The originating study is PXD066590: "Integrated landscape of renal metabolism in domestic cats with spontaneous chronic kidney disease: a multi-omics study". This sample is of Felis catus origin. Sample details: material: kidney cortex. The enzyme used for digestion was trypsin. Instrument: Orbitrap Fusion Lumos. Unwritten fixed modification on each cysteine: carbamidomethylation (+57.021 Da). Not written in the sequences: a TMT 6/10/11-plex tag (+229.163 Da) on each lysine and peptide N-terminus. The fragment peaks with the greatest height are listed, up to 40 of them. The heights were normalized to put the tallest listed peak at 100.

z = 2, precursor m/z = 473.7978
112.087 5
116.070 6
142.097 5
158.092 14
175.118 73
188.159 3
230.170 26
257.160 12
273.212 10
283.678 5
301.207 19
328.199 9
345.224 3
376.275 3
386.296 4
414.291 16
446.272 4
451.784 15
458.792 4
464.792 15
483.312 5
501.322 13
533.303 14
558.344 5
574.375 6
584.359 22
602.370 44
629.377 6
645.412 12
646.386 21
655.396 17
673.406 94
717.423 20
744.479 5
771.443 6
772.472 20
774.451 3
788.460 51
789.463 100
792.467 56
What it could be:
* AISTAVR, 99%
Modifications: only the fixed ones; Precursor error: +0.0 ppm; Bond coverage: 6 of 6; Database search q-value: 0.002; Taxon: Felis catus; Neutral mass: 945.581 Da
Explained peaks:
112.087  imm. R-NH3
158.092  y1-NH3
175.118  y1
230.170  whole tag
257.160  y2-NH3
273.212  a1
301.207  b1
328.199  y3-NH3
345.224  y3
386.296  a2
414.291  b2
446.272  y4
464.792  parent-H2O++
483.312  b3-H2O
501.322  b3
533.303  y5
574.375  a4
584.359  b4-H2O
602.370  b4
645.412  a5
646.386  y6
655.396  b5-H2O
673.406  b5
744.479  a6
772.472  b6